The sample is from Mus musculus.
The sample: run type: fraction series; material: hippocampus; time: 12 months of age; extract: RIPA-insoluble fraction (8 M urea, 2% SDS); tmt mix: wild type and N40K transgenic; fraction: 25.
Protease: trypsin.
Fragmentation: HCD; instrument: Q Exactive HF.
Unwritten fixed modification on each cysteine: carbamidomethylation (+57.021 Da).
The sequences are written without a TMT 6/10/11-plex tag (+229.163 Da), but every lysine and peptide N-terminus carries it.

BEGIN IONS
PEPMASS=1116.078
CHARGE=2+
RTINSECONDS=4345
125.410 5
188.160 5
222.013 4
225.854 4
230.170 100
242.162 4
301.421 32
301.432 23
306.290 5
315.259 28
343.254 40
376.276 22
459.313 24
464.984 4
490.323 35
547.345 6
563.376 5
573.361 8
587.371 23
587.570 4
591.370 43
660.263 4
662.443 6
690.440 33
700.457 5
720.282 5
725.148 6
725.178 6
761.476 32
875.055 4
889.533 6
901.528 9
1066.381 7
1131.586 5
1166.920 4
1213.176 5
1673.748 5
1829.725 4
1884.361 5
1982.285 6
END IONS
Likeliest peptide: IFTVAQM[+15.9949]DDNSIQM[+15.9949]K (99%)
Formula: C90[13C]8H161N21[15N]2O31S2
Calculated mass: 2230.1379 Da
Bond coverage: 7 of 14
Residues the ladder does not order: M7-M14
Fragment assignments:
230.170  whole tag
315.259  a1+
343.254  b1+
376.276  y1+
459.313  y2-CH4SO+
490.323  b2+
563.376  a3+
573.361  b3-H2O+
587.371  y3-CH4SO+
591.370  b3+
662.443  a4+
690.440  b4+
700.457  y4-CH4SO+
761.476  b5+
889.533  b6+
901.528  y6-CH4SO+
1131.586  y8-CH4SO+